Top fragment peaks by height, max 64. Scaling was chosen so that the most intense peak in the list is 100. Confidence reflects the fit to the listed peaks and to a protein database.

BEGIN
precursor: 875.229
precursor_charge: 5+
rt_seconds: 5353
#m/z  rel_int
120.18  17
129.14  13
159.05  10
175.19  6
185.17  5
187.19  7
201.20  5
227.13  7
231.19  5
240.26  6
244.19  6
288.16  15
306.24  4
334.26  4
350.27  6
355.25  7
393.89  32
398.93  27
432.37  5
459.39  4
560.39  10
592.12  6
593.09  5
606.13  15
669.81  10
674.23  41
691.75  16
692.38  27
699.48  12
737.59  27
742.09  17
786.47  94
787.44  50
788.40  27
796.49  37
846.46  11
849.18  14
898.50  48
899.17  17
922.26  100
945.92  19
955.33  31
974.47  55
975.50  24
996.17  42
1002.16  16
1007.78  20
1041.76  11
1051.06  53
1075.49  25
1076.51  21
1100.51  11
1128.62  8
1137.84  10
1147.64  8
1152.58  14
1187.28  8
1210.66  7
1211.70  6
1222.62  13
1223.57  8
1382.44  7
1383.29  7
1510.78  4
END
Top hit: KEKERPEISLPSDFEHTIHVGFDAVTGEFTGMPEQWAR with an M+1 precursor [outside chance, 30%] or KEKER[Deamidated]PEISLPSDFEHTIHVGFDAVTGEFTGMPEQWAR [outside chance, 5%]
The extra dalton could be deamidation or an isotope peak.
Precursor neutral mass: 4371.109 Da (M+1 peak)
Peak annotations, taking the likeliest candidate: y1 +R at 175.19; y3 +WA at 432.37; y4 +Q at 560.39; y6 +PE at 786.47; y6++ at 393.89; y7++ +M at 459.39; y8 +G at 974.47; y9 +T at 1075.49; y10 +F at 1222.62; b10 at 1210.66; b10++ at 606.13; b19++ at 1137.84; b20++ +V at 1187.28; b24++ at 1382.44; b24+++ at 922.26; b27++ +VTG at 1510.78; b27+++ at 1007.78; b31+++ at 1152.58; b2-H2O at 240.26; b19-H2O++ at 1128.62; Imm-F at 120.18; Imm-W at 159.05; y6 M+1 at 787.44; y8 M+1 at 975.50; y9 M+1 at 1076.51; b10 M+1 at 1211.70; y10 M+1 at 1223.57

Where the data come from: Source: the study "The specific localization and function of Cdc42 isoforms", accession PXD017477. The sample under study is from Homo sapiens. GFP-Trap pull-down from transfected HEK cell lysates, on-bead trypsin/LysC digestion, C18 StageTip desalting; nanoLC C18 50 cm, 100 min gradient, Orbitrap Fusion with HCD and ion-trap MS/MS; Sequest HT/Proteome Discoverer search results (.msf). Sample conditions: strain: HEK; material: cell lysate; extract: GFP-Trap immunoprecipitation, on-bead trypsin/LysC digest; time: 2 days after transfection. The enzyme used for digestion was trypsin. Spectra from Orbitrap Fusion, fragmentation method HCD. Fragment masses are of low resolution, good to about 0.5 m/z.